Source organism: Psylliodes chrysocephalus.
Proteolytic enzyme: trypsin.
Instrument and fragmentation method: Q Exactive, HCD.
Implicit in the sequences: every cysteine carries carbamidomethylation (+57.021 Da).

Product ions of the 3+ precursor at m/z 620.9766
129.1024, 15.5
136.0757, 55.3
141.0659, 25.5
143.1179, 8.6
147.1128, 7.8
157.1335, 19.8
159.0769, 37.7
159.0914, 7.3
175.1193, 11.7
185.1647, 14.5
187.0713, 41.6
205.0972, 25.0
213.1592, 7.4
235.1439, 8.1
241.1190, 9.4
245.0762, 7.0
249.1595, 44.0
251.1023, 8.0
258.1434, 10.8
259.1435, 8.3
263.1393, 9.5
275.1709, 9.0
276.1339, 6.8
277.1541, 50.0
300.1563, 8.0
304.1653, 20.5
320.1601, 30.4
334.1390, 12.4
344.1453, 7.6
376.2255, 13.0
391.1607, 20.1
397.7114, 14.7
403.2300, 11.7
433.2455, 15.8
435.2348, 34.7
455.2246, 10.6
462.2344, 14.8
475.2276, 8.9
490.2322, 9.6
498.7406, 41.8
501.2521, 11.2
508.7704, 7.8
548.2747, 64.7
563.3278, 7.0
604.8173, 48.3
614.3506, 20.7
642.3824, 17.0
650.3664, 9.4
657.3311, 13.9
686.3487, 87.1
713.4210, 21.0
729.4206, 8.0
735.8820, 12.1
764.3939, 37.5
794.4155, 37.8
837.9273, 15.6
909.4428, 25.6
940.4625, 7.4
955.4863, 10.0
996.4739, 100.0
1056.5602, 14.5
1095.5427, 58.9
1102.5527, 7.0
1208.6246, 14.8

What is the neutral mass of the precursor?
1859.908 Da, i.e. (m/z − 1.00728) × 3.

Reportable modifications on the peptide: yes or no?
No, there is none to report.

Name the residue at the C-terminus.
That is arginine (R).

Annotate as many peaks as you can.
y(1)+ +R (175.12) | y(3)+ +PY (435.23) | y(4)+ +K (563.33) | y(5)+ +S (650.37) | y(7)+ +GS (794.42) | y(7)++ (397.71) | y(8)+ +D (909.44) | y(8)++ (455.22) | y(9)+ +S (996.47) | y(9)++ (498.74) | y(10)+ +V (1095.54) | y(10)++ (548.27) | y(11)+ +L (1208.62) | y(11)++ (604.82) | y(12)++ +Y (686.35) | y(13)++ +V (735.88) | y(14)++ +G (764.39) | y(15)++ +F (837.93) | b(2)+ +GE (187.07) | b(3)+ +F (334.14) | b(4)+ +G (391.16) | b(5)+ +V (490.23) | a(2)+ (159.08) | a(5)+ (462.23) | LV-CO internal (185.16) | FG internal (205.10) | LV internal (213.16) | VY-CO internal (235.14) | YL-CO internal (249.16) | VY internal (263.14) | YL internal (277.15) | FGV internal (304.17) | GVY internal (320.16) | VYL internal (376.23) | GVYL internal (433.25) | imm Y (136.08)

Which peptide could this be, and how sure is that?
GEFGVYLVSDGSSKPYR [99%]

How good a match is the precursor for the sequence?
The mass error is +1.4 ppm, as the calculated m/z is 620.9757.

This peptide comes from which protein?
Complex I-49kD (PSYICH_LOCUS192, A0A9P0CHT5), residues 407 to 423.